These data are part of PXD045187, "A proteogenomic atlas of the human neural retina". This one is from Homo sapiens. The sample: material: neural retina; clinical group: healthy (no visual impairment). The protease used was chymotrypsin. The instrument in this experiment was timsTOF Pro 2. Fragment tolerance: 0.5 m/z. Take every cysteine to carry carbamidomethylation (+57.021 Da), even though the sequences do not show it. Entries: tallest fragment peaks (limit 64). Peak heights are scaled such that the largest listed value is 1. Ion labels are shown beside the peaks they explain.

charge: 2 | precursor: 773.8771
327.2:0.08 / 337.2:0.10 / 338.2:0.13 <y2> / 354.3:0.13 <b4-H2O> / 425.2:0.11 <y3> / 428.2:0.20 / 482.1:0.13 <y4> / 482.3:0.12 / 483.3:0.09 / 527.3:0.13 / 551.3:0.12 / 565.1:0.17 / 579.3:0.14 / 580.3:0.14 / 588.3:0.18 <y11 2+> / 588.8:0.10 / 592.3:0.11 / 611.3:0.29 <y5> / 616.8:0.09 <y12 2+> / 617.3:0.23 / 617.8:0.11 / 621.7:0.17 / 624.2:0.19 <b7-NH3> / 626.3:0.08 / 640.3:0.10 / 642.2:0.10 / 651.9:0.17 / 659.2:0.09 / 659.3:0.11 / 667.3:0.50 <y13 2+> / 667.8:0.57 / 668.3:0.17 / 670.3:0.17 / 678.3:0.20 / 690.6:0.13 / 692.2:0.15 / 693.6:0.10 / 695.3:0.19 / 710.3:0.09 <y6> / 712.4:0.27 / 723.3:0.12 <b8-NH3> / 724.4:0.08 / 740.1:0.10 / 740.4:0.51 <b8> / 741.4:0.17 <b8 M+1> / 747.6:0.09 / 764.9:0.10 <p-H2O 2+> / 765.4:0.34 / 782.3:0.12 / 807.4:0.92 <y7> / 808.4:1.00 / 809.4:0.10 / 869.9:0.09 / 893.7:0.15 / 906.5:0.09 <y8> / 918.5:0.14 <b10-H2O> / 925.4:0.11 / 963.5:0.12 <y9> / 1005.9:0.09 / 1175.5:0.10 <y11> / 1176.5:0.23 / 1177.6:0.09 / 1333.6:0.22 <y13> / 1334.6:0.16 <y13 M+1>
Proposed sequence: NVTGPDGVPVEGSRY (prob. 0.99)
Modifications: none; Elemental formula: C66H103N19O24; Precursor mass error: -1.7 ppm; Share of listed intensity explained: 38%; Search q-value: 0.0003; Protein match: Y-box-binding protein 3 (YBX3, P16989); Peptide ends: one end was not made by the enzyme